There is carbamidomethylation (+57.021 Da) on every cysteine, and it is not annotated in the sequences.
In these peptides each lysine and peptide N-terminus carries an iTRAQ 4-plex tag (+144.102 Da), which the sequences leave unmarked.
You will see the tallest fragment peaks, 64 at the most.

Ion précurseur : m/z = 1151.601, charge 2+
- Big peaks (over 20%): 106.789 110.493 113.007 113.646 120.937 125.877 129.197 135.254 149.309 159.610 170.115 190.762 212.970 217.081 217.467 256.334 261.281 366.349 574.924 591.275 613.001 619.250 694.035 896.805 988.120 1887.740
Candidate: QPTVLILDEATSALDAESER
How sure: low
Other possibilities: none
Labelled peaks: 591.275 y5+

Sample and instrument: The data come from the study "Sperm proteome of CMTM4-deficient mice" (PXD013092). Derived from Mus musculus. Experimental condition: material: sperm; itraq mix: Cmtm4 knockout and wild type. Digestion enzyme: trypsin. Recorded on Q Exactive.